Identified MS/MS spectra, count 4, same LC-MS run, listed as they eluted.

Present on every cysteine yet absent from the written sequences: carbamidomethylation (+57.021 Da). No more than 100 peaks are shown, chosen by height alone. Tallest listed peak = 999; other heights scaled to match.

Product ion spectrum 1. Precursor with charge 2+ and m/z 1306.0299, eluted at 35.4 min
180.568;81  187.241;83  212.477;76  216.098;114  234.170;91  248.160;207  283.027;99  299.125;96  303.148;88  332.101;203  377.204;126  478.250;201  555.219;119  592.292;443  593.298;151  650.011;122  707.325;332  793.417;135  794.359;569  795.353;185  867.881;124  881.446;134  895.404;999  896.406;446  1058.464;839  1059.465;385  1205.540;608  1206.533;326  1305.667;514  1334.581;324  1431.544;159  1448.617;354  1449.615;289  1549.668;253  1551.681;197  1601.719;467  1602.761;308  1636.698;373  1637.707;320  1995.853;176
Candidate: GLCGNNDDESTNEFYTSDNTETK
Conf.: confident, 99%
Modifications: only the fixed ones
Error: +5.8 ppm
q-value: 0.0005
What each peak is:
int(TN)	216.098
y2+	248.160
a3+	303.148
int(CGN)	332.101
y3+	377.204
y4+	478.250
y5+	592.292
y5+ M+1	593.298
y6+	707.325
y7+	794.359
y8+	895.404
y8+ M+1	896.406
y9+	1058.464
y9+ M+1	1059.465
y10+	1205.540
y10+ M+1	1206.533
y11+	1334.581
y12+	1448.617
y12+ M+1	1449.615
y13+	1549.668
y14+	1636.698
y14+ M+1	1637.707

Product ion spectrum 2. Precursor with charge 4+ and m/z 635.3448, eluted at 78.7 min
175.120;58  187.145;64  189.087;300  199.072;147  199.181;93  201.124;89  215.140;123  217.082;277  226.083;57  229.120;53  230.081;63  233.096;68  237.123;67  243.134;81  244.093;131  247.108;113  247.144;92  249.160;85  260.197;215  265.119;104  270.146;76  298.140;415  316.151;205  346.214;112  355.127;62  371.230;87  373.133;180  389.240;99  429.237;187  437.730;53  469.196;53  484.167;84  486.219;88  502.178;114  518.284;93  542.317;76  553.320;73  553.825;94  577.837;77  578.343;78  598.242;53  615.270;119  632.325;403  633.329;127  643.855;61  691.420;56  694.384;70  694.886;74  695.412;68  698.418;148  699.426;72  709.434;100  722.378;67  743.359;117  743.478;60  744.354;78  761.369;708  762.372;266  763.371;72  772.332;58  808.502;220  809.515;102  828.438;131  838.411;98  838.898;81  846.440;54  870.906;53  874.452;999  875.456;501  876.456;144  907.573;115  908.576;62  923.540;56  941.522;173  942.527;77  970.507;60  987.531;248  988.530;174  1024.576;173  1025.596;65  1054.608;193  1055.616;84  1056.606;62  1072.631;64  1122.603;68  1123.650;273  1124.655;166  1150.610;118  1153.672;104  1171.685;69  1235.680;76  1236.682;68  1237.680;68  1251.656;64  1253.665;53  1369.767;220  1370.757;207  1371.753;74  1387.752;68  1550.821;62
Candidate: DTVLIRPQTVYTYILENEELK selected as M+1
Conf.: confident, 99%
Modifications: none
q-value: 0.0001
What each peak is:
a2+	189.087
b2-H2O+	199.072
int(TV)	201.124
int(LE-CO)	215.140
b2+	217.082
int(EN-H2O)	226.083
int(YT-CO)	237.123
int(LE)	243.134
int(EN)	244.093
int(YT-H2O)	247.108
y2+	260.197
int(YT)	265.119
b3-H2O+	298.140
b3+	316.151
int(ENE-H2O)	355.127
y3-H2O+	371.230
int(ENE)	373.133
y3+	389.240
b4+	429.237
y7++	437.730
int(LENE)	486.219
int(ENEE)	502.178
y4+	518.284
b5+	542.317
b10-H2O++	553.320
b10-H2O++ M+1	553.825
y5+	632.325
y5+ M+1	633.329
b11++	643.855
b12++	694.384
b12++ M+1	694.886
b6+	698.418
b6+ M+1	699.426
y6-H2O+	743.359
y6+	761.369
y6+ M+1	762.372
y6+ M+2	763.371
y7+	874.452
y7+ M+1	875.456
y7+ M+2	876.456
b8+	923.540
y8-NH3+	970.507
y8+	987.531
y8+ M+1	988.530
b9+	1024.576
b10+	1123.650
b10+ M+1	1124.655
y9+	1150.610
y10+	1251.656
b12-H2O+	1369.767
b12+	1387.752
b13+	1550.821

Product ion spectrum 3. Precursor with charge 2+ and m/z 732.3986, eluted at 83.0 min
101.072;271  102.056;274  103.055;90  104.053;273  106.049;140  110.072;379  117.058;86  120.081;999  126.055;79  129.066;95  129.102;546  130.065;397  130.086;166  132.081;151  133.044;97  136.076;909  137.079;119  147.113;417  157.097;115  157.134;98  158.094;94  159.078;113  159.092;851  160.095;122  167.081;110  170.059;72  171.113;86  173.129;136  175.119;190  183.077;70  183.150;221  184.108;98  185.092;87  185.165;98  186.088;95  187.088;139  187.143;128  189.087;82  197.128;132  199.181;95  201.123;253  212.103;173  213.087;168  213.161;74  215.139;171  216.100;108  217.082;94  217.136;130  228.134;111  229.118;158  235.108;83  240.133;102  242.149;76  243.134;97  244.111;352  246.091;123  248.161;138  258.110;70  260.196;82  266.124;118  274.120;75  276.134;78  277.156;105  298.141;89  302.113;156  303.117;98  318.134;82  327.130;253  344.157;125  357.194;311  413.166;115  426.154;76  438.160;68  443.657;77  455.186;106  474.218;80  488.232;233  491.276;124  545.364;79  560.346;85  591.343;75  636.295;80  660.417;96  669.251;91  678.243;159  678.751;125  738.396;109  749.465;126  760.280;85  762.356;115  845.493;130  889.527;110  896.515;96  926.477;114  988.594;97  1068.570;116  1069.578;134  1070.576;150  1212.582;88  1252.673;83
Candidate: PNDQLFGFLAITK
Conf.: fairly confident, 85%
Modifications: none
Error: +0.4 ppm
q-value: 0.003
What each peak is:
Q immonium	101.072
F immonium	120.081
y1-H2O+	129.102
y1-NH3+	130.086
y1+	147.113
a2+	184.108
b2+	212.103
y2+	248.161
b3+	327.130
b4-NH3+	438.160
b4+	455.186
y5+	545.364
y7+	749.465
y8+	896.515
y11+	1252.673

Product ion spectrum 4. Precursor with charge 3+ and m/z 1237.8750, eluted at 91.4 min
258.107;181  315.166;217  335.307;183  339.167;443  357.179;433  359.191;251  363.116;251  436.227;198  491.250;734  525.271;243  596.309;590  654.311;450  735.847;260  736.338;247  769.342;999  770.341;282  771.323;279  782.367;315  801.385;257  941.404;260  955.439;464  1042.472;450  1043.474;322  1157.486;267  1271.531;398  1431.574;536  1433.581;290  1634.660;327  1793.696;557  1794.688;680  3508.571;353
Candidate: EINPAAGEFESLTELAMICAMCNDSSVDYNETK selected as M+2
Conf.: fairly confident, 90%
Modifications: only the fixed ones
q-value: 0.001
What each peak is:
int(AGE)	258.107
b3-H2O+	339.167
b3+	357.179
y3-H2O+	359.191
int(CAM)	363.116
b4-H2O+	436.227
y4+	491.250
b5+	525.271
b6+	596.309
y5+	654.311
y6+	769.342
y6+ M+1	770.341
b8+	782.367
y8+	955.439
y9+	1042.472
y9+ M+1	1043.474
y10+	1157.486
y11+	1271.531
y12+	1431.574
y15+	1793.696
y15+ M+1	1794.688

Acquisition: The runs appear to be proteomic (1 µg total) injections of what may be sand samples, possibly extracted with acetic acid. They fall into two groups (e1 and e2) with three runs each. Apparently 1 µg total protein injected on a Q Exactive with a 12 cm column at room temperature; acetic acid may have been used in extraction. Protease: trypsin. How were the ions fragmented? By HCD.